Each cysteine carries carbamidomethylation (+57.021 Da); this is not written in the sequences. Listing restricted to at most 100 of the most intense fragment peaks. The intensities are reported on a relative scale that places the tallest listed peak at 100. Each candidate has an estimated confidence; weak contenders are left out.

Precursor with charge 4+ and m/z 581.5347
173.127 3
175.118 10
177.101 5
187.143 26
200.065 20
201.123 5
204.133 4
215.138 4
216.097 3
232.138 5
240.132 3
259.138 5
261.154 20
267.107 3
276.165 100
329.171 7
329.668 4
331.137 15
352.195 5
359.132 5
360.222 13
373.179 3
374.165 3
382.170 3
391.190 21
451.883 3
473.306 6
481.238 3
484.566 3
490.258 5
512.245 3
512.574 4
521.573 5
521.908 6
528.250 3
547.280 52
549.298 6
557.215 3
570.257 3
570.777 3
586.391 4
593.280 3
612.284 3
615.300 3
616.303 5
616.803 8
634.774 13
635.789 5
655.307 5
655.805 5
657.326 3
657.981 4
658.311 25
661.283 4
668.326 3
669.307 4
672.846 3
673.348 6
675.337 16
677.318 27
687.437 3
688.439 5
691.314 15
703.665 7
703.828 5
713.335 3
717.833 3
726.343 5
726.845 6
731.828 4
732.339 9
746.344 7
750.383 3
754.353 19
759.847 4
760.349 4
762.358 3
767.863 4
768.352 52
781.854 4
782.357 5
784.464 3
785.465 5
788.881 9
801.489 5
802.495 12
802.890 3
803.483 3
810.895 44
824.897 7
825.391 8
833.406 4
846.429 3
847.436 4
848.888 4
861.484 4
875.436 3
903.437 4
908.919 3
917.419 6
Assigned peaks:
175.118 y1 +R
276.165 y2 +T
391.190 y3 +D
490.258 y4 +V
547.280 y5 +G
675.337 y6 +Q
657.981 y17+++
703.665 y18+++ +H
215.138 b2 +TL
352.195 b3 +H
634.774 b10++
691.314 b11++ +I
768.352 b13++ +PG
512.574 b13+++
824.897 b14++ +L
259.138 y2-NH3
373.179 y3-H2O
374.165 y3-NH3
657.326 y6-H2O
658.311 y6-NH3
329.171 y6-H2O++
759.847 b13-NH3++
908.919 b16-NH3++
187.143 a2
760.349 b13-NH3++ isotope
825.391 b14++ isotope
Ranking:
1. TLHEWLQQHGIPGLQGVDTR + a calcium ion in place of two protons (+37.947 Da) (site open) - probable
Source protein: Multifunctional protein CAD (CAD, P27708); Taxon: Homo sapiens

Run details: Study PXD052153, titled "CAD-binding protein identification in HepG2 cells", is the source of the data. This one is from Homo sapiens. Conditions of this sample: strain: HepG2; material: cell lysate; genotype: stable expression of FLAG-tagged CAD; treatment: pull-down with bait FLAG-CAD; extract: anti-FLAG M2 affinity purification, on-bead tryptic digest. Peptides were generated by digestion with trypsin. Measured on Q Exactive (HCD).